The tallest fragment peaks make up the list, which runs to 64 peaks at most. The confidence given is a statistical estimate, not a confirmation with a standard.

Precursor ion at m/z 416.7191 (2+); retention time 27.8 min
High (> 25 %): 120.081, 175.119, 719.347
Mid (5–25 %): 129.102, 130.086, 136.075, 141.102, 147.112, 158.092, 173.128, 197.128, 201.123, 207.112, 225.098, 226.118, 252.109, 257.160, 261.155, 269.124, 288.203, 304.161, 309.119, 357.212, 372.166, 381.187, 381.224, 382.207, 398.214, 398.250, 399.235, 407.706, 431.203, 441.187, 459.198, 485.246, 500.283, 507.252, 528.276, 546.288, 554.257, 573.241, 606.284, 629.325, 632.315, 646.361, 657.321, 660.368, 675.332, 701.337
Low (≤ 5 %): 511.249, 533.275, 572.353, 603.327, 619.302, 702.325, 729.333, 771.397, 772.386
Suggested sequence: LSFSHNK
Reliability: 99%
Calculated mass: 831.4239 Da
Mass error: -0.3 ppm
Intensity explained: 36%
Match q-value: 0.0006
Organism: Homo sapiens
Observed mass: 831.424 Da
Peak labels: y6 = 719.35, Imm-F = 120.08, y4 = 485.25, a2 = 173.13, y2 = 261.16, y5 = 632.32, b2 = 201.12, y3 = 398.21, y1-H2O = 129.10, y1 = 147.11, y1-NH3 = 130.09, SFSH internal = 459.20, FSH internal = 372.17, y3-NH3 = 381.19, y6-H2O = 701.34, y6-NH3 = 702.33

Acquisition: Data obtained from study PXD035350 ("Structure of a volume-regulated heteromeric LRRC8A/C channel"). The study's record names Homo sapiens and Mus musculus. Digestion protease: trypsin. Acquired on Orbitrap Exploris 480.